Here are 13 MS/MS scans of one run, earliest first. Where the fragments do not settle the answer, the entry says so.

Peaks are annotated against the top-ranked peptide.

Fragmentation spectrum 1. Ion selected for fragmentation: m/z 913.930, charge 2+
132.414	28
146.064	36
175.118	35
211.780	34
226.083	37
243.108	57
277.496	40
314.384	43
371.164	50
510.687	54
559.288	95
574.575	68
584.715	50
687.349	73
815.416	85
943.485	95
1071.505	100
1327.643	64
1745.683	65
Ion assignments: 175.118 = y1, 559.288 = y4, 687.349 = y5, 815.416 = y6, 1327.643 = y10, 243.108 = b2, 371.164 = b3, 226.083 = b2-NH3
Top candidate: NQQQQQQQQQQQQR via the M+1 peak (prob. 0.85); NQQQ[Deamidated]QQQQQQQQQR (prob. 0.10)
The extra dalton could be deamidation or an isotope peak.
Calculated monoisotopic mass: 1824.8575 Da
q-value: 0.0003
Measured neutral mass: 1825.845 Da (M+1 peak)

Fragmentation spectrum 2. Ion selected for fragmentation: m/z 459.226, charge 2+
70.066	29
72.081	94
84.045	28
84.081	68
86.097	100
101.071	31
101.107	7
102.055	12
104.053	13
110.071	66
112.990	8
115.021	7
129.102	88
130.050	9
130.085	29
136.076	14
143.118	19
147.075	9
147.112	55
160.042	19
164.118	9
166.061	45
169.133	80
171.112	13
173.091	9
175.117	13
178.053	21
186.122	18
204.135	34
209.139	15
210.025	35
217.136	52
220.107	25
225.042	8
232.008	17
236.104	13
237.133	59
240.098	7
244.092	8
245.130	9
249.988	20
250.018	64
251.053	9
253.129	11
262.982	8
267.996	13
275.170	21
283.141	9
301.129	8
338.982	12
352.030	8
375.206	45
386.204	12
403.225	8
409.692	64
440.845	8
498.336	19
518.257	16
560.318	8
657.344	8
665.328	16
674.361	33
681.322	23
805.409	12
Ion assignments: 147.112 = y1, 204.135 = y2, 275.170 = y3, 403.225 = y4, 518.257 = y5, 665.328 = y6, 409.692 = y7 2+, 253.129 = b2, 129.102 = y1-H2O, 130.085 = y1-NH3, 186.122 = y2-H2O, 386.204 = y4-NH3, 72.081 = imm. V, 84.045 = imm. Q-NH3, 84.081 = imm. K-NH3, 101.071 = imm. Q, 101.107 = imm. K, 110.071 = imm. H
Top candidate: VH[Oxidation]FDQAGK (prob. 0.60); another sequence or form (prob. 0.40)
Measured neutral mass: 916.437 Da

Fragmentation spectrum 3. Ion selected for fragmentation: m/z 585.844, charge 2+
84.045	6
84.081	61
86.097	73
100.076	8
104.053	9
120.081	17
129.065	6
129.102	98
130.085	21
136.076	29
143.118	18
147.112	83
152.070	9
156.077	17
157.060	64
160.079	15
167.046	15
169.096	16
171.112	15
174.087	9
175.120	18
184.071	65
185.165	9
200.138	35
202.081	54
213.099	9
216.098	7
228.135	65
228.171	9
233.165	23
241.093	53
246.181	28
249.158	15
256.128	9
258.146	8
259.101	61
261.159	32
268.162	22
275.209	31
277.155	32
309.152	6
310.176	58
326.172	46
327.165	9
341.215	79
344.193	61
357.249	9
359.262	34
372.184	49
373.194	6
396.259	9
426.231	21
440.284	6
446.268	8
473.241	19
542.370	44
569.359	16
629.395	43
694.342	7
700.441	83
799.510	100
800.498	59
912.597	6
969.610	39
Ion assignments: 147.112 = y1, 275.209 = y2, 542.370 = y5, 629.395 = y6, 700.441 = y7, 799.510 = y8, 912.597 = y9, 969.610 = y10, 202.081 = b2, 259.101 = b3, 372.184 = b4, 129.102 = y1-H2O, 130.085 = y1-NH3, 357.249 = y3-NH3, 184.071 = b2-H2O, 241.093 = b3-H2O, 174.087 = a2, 344.193 = a4, 143.118 = int. GI-CO, 169.096 = int. PA, 171.112 = int. GI, 228.171 = int. VK, 256.128 = int. ASP, 258.146 = int. SGI, 327.165 = int. ASPA, 396.259 = int. PAVK, 84.081 = imm. K-NH3, 86.097 = imm. L/I
Top candidate: [Carbamidomethyl]-GSGIVASPAVKK (prob. 0.75); another sequence or form (prob. 0.25)
Measured neutral mass: 1169.673 Da

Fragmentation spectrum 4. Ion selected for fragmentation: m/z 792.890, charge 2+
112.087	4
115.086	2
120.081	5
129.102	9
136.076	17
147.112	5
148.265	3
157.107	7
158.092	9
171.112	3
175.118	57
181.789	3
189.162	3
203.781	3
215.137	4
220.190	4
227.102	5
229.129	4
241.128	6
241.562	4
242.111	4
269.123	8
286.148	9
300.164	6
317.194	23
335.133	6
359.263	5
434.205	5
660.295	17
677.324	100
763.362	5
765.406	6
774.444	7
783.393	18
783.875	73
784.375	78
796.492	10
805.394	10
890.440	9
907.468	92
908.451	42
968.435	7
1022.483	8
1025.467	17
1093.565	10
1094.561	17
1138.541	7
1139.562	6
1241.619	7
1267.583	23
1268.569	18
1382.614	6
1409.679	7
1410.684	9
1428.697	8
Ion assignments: 175.118 = y1, 317.194 = y3, 907.468 = y8, 1022.483 = y9, 286.148 = b2, 677.324 = b5, 805.394 = b6, 968.435 = b7, 1025.467 = b8, 1138.541 = b9, 1267.583 = b10, 1409.679 = b12, 157.107 = y1-H2O, 158.092 = y1-NH3, 229.129 = y2-NH3, 300.164 = y3-NH3, 890.440 = y8-NH3, 269.123 = b2-NH3, 660.295 = b5-NH3, 783.393 = precursor-H2O 2+, 783.875 = precursor-NH3 2+, 171.112 = int. GL, 112.087 = imm. R-NH3, 136.076 = imm. Y, 784.375 = precursor-NH3 2+ 13C, 1410.684 = b12 13C
Top candidate: REIYDQYGLEAAR via the M+1 peak (prob. 0.99)
Calculated monoisotopic mass: 1582.7740 Da
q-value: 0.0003
Measured neutral mass: 1583.765 Da (M+1 peak)

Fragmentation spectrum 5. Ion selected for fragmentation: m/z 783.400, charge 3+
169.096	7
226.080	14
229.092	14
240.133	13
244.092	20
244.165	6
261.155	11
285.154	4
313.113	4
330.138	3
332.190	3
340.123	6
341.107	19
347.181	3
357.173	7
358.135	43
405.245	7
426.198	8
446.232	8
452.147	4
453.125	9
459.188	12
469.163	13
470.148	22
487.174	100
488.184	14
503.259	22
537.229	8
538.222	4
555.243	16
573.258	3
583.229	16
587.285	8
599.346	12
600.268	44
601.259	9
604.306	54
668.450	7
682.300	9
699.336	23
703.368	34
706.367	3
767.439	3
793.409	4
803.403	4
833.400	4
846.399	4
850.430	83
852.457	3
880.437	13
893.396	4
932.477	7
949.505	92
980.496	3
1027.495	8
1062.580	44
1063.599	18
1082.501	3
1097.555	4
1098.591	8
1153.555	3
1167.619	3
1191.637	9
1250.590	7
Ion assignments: 706.367 = y7, 793.409 = y8, 880.437 = y9, 1082.501 = y11, 1153.555 = y12, 1250.590 = y13
Top candidate: ATSAPAPPPPPLPAAMSSASTNSVK via the M+1 peak (prob. 0.60); another sequence or form (prob. 0.40)
Measured neutral mass: 2347.178 Da (M+1 peak)

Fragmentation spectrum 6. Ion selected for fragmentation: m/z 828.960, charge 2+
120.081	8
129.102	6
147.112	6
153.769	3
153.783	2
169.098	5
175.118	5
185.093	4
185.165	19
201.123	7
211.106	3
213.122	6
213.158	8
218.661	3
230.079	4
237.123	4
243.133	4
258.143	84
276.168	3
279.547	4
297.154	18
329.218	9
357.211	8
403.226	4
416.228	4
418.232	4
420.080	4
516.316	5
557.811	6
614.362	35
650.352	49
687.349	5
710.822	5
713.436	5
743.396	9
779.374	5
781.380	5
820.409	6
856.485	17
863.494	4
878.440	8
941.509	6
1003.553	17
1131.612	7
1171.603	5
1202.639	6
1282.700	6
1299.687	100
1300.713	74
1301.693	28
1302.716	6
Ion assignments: 147.112 = y1, 418.232 = y3, 614.362 = y5, 743.396 = y6, 856.485 = y7, 1003.553 = y8, 1131.612 = y9, 1202.639 = y10, 1299.687 = y11, 650.352 = y11 2+, 258.143 = b3, 357.211 = b4, 129.102 = y1-H2O, 329.218 = a4, 185.165 = int. LV-CO, 213.158 = int. LV, 243.133 = int. IE, 297.154 = int. PAQ, 120.081 = imm. F
Top candidate: SGLVPAQFIEPVRDK via the M+1 peak (prob. 0.99)
Calculated monoisotopic mass: 1654.9043 Da
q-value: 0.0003
Measured neutral mass: 1655.905 Da (M+1 peak)

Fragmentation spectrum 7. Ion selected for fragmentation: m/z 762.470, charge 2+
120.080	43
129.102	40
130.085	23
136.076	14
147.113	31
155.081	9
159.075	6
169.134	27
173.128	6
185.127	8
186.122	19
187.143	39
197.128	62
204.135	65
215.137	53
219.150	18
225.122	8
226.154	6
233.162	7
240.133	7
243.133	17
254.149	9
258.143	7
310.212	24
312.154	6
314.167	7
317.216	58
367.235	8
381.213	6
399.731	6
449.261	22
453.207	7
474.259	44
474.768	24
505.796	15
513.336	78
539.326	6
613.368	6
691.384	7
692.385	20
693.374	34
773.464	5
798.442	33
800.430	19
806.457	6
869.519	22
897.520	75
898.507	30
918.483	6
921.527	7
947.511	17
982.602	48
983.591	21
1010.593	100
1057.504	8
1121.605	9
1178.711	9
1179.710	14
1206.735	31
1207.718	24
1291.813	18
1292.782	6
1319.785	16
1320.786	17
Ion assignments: 147.113 = y1, 204.135 = y2, 317.216 = y3, 513.336 = y5, 613.368 = b5, 798.442 = b7, 399.731 = b7 2+, 897.520 = b8, 449.261 = b8 2+, 1010.593 = b9, 505.796 = b9 2+, 1206.735 = b11, 1319.785 = b12, 129.102 = y1-H2O, 130.085 = y1-NH3, 186.122 = y2-H2O, 869.519 = a8, 982.602 = a9, 1291.813 = a12, 310.212 = int. VIP, 367.235 = int. PVIG, 1320.786 = b12 13C
Top candidate: RLTEIANVIPVIGK via the M+1 peak (prob. 0.99)
Calculated monoisotopic mass: 1521.9243 Da
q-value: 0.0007
Measured neutral mass: 1522.925 Da (M+1 peak)

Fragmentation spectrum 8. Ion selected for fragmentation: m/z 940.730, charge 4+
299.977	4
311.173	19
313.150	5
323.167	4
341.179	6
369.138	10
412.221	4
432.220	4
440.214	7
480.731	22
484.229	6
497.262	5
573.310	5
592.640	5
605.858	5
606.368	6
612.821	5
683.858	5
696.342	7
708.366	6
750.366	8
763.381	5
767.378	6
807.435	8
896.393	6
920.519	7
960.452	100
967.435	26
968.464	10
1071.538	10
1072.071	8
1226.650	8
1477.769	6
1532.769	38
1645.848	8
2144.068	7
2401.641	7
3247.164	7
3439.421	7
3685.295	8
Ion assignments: 960.452 = y8, 480.731 = y8 2+, 1532.769 = y13, 1645.848 = y14, 1071.538 = y20 2+, 1226.650 = y24 2+, 696.342 = b7, 767.378 = b8, 896.393 = b9, 967.435 = b10, 369.138 = b3-NH3, 311.173 = int. APAA, 313.150 = int. PTN, 341.179 = int. PAAT, 440.214 = int. PAAAE
Top candidate: QEQAPAAAEAPAATPAAAPASAAVLPTNFLPPPQHNDR via the M+1 peak (prob. 0.60); another sequence or form (prob. 0.40)
Measured neutral mass: 3758.891 Da (M+1 peak)

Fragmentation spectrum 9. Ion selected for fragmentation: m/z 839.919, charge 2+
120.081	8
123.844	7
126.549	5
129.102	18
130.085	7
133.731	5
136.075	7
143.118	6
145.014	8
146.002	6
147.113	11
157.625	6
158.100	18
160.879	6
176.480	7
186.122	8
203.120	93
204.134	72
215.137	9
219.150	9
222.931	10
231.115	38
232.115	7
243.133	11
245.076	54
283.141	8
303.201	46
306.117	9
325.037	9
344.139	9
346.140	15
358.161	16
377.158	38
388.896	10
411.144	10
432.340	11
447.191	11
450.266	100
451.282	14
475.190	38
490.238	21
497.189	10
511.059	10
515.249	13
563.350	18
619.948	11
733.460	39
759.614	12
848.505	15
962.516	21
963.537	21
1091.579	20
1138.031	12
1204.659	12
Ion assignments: 147.113 = y1, 204.134 = y2, 303.201 = y3, 450.266 = y4, 563.350 = y5, 733.460 = y7, 962.516 = y9, 1091.579 = y10, 1204.659 = y11, 231.115 = b2, 346.140 = b3, 475.190 = b4, 129.102 = y1-H2O, 130.085 = y1-NH3, 186.122 = y2-H2O, 203.120 = a2, 447.191 = a4, 215.137 = int. EL-CO, 243.133 = int. EL, 245.076 = int. DE, 358.161 = int. DEL, 120.081 = imm. F
Top candidate: MVDELENN[Deamidated]GLIFVGK (prob. 0.95); MVDELEN[Deamidated]NGLIFVGK (prob. 0.05)
Same sequence; the site is what is uncertain.
Calculated monoisotopic mass: 1677.8284 Da
Measured neutral mass: 1677.823 Da

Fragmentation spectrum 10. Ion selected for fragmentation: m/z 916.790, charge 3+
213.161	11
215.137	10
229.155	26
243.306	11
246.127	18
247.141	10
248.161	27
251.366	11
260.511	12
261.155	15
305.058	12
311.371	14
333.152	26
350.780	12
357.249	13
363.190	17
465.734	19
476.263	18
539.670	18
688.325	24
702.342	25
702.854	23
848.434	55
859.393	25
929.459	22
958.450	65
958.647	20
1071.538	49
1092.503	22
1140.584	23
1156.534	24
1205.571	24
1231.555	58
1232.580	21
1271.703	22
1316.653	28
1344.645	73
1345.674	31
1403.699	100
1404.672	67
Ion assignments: 248.161 = y2, 363.190 = y3, 476.263 = y4, 848.434 = y8, 1092.503 = y10, 1205.571 = y11, 1403.699 = y13, 702.342 = y13 2+, 688.325 = b6, 859.393 = b8, 958.450 = b9, 1071.538 = b10, 1231.555 = b11, 1344.645 = b12, 1316.653 = a12, 213.161 = int. VL, 215.137 = int. TL
Top candidate: TDRVTDGNVLC[Carbamidomethyl]IPTLEDGTVDIDTK via the M+1 peak (prob. 0.99)
Calculated monoisotopic mass: 2746.3331 Da
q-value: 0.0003
Measured neutral mass: 2747.348 Da (M+1 peak)

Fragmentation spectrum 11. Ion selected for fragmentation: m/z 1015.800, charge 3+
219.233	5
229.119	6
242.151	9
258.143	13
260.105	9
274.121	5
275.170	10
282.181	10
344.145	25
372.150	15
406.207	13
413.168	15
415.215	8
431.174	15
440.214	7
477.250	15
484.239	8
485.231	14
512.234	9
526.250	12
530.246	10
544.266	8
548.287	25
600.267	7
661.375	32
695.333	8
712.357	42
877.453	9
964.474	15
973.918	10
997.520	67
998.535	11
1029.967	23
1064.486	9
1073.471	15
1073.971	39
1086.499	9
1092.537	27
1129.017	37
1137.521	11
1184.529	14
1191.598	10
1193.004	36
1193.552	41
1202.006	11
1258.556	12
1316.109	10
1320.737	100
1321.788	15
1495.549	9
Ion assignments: 275.170 = y2, 406.207 = y3, 477.250 = y4, 548.287 = y5, 661.375 = y6, 877.453 = y8, 964.474 = y9, 1092.537 = y10, 1191.598 = y11, 1029.967 = y18 2+, 1073.471 = y19 2+, 1137.521 = y20 2+, 415.215 = b4, 530.246 = b5, 258.143 = y2-NH3, 1064.486 = y19-H2O 2+, 1129.017 = y20-NH3 2+, 282.181 = b3-H2O, 512.234 = b5-H2O, 274.121 = int. AAM, 344.145 = int. LDD, 431.174 = int. SLDD, 1073.971 = y19 2+ 13C
Top candidate: VSLDDLQQSIEEDEDHVQSTDIAAMQK via the M+1 peak (prob. 0.65); VSLDDLQ[Deamidated]QSIEEDEDHVQSTDIAAMQK (prob. 0.15); VSLDDLQQ[Deamidated]SIEEDEDHVQSTDIAAMQK (prob. 0.05)
Measured neutral mass: 3044.378 Da (M+1 peak)

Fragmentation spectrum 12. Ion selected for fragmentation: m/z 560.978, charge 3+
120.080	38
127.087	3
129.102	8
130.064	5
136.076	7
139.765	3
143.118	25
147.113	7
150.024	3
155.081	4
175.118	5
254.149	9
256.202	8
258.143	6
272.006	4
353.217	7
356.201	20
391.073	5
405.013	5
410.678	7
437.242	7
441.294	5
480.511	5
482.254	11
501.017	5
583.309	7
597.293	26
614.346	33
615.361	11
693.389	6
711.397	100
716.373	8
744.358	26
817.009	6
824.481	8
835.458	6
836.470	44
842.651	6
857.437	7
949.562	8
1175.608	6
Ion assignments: 147.113 = y1, 614.346 = y5, 711.397 = y6, 356.201 = y6 2+, 824.481 = y7, 155.081 = b2, 254.149 = b3, 353.217 = b4, 482.254 = b5, 597.293 = b6, 744.358 = b7, 857.437 = b8, 129.102 = y1-H2O, 258.143 = y2-NH3, 693.389 = y6-H2O, 127.087 = a2, 120.080 = imm. F
Top candidate: PGVVEDFILPPEIQK (prob. 0.99)
Calculated monoisotopic mass: 1679.9134 Da
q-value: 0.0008
Measured neutral mass: 1679.912 Da

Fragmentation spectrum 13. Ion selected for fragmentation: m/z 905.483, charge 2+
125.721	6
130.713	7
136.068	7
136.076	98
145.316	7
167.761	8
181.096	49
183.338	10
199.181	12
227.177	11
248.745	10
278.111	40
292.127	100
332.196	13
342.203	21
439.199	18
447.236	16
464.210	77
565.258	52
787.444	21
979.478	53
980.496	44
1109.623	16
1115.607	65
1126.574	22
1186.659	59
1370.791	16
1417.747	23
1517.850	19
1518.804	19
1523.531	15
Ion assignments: 447.236 = y3, 787.444 = y6, 1115.607 = y9, 1186.659 = y10, 1370.791 = y12, 1517.850 = y13, 292.127 = b2, 439.199 = b3, 199.181 = int. LL-CO, 227.177 = int. LL, 332.196 = int. FAL, 136.076 = imm. Y
Top candidate: YQFALASLQNLLYHK via the M+1 peak (prob. 0.90)
Calculated monoisotopic mass: 1807.9621 Da
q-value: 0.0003
Measured neutral mass: 1808.951 Da (M+1 peak)

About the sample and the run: Sample species: Saccharomyces cerevisiae. The proteins had been digested by trypsin. Instrument: Q Exactive, HCD.